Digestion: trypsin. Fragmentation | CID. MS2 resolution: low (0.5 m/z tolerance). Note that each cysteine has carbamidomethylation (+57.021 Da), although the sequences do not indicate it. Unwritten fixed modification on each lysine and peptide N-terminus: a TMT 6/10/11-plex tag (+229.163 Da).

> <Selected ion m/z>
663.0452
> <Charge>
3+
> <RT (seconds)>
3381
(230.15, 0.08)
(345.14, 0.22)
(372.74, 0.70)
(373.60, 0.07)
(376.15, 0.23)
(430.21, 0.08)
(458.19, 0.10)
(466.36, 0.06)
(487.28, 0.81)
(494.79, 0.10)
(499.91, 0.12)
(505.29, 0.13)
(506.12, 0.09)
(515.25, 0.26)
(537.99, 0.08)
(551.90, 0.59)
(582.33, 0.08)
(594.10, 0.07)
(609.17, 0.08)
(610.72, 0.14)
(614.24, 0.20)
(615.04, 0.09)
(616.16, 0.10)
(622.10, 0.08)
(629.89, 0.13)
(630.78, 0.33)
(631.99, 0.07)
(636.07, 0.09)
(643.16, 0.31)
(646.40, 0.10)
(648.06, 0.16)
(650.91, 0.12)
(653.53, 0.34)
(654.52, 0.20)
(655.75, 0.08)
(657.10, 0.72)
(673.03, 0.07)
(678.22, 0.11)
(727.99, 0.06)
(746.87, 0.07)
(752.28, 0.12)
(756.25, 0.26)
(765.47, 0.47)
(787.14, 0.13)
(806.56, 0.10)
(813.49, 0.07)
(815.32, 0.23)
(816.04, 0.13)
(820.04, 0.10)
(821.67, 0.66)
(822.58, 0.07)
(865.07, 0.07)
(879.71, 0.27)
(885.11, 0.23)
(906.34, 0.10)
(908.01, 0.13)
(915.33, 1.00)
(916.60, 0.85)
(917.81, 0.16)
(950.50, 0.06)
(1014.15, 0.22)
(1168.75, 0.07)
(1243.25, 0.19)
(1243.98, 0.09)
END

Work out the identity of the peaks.
376.15	y1 +K
372.74	y4^2+ +LVR
487.28	y6^2+ +ND
551.90	y7^2+ +E
616.16	y8^2+ +E
673.03	y9^2+ +I
765.47	y11^2+ +GQ
821.67	y12^2+ +L
345.14	b1 +D
458.19	b2 +L
643.16	b4 +GQ
756.25	b5 +I
1243.25	b9
622.10	b9^2+
806.56	b12^2+ +LVR
614.24	y3-NH3
430.21	y5^2+ or a2
515.25	b3 or y2-NH3
657.10	parent-H2O^3+
615.04	y3-NH3 isotope

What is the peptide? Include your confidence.
DLGQIEENDLVRK (very strong)

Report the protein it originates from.
Disco-interacting protein 2 homolog B (Dip2b, Q3UH60), residues 973 to 985.

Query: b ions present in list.
b1, b2, b4, b5, b9 and b12.

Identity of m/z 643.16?
For m/z 643.16, the assignment is b4: the first 4 residues (DLGQ), charge 1+.

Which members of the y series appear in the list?
y1, y4, y6, y7, y8, y9, y11 and y12.